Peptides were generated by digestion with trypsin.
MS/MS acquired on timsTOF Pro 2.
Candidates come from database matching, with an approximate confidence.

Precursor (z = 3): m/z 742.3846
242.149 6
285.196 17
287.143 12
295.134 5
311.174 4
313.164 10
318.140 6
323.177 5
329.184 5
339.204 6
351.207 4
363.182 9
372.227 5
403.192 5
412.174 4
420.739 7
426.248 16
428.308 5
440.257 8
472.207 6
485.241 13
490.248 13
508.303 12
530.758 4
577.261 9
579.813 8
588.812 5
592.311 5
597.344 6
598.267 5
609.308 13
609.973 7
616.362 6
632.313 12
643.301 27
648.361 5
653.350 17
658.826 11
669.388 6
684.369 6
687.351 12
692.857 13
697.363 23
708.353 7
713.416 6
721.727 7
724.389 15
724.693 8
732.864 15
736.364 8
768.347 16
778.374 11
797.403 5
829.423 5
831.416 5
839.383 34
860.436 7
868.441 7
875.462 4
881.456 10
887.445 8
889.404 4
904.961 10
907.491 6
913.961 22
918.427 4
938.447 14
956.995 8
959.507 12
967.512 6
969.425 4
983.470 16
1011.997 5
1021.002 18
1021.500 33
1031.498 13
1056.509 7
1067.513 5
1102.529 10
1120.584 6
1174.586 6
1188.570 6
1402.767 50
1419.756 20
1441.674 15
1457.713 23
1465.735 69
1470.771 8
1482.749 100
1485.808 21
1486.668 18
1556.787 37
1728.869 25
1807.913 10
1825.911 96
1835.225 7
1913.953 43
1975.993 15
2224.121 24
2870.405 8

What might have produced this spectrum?
LAGASPATVAAAAAAGSGPKDPM(+15.99)AR (prob. 99%)

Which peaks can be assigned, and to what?
b3 242.149, y4-CH4SO 426.248, y4 490.248, y18²⁺ 829.423, b21²⁺ 868.441, y8 887.445, y20-NH3²⁺ 904.961, y21²⁺ 956.995, y23-H2O²⁺ 1011.997, y23²⁺ 1021.002, y23²⁺ M+1 1021.500, y10 1031.498, y24²⁺ 1056.509, y11 1102.529, y16 1457.713, y17 1556.787, y19 1728.869, y20-H2O 1807.913, y20 1825.911

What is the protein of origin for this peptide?
Protein flightless-1 homolog (FLII, Q13045), residues 402 to 426.

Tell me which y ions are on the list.
y4, y8, y10, y11, y16, y17, y18, y19, y20, y21, y23 and y24.

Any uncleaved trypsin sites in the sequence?
1 in total, after K20.